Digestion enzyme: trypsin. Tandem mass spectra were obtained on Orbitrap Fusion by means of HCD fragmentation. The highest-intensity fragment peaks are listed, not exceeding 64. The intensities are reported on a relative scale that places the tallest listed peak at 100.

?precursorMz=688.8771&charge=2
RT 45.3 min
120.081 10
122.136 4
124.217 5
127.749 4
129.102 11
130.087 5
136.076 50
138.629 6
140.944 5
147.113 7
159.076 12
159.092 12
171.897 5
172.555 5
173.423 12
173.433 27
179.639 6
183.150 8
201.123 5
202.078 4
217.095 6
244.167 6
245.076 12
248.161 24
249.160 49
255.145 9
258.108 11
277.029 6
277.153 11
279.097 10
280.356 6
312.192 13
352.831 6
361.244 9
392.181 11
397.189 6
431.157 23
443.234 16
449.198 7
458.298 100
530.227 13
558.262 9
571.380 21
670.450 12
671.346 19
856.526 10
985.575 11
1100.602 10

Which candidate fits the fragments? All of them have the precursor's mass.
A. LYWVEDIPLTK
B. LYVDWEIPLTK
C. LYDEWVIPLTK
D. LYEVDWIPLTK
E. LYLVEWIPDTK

Which one? C, LYDEWVIPLTK.

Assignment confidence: confident, 99%
Peak assignments: 129.102 (y1-H2O), 130.087 (y1-NH3), 136.076 (immonium Y), 147.113 (y1), 159.092 (immonium W), 245.076 (int DE), 248.161 (y2), 249.160 (a2), 277.153 (b2), 279.097 (int YD), 312.192 (int PLT), 361.244 (y3), 392.181 (b3), 431.157 (int DEW), 458.298 (y4), 530.227 (int DEWV), 571.380 (y5), 670.450 (y6), 856.526 (y7), 985.575 (y8), 1100.602 (y9)
Further peaks fit a co-eluting peptide: DAAYQIINDELM(ox)LDGNPR/3 at m/z 688.66, with 258.108 (b3), 443.234 (y4), 558.262 (y5), 671.346 (y6)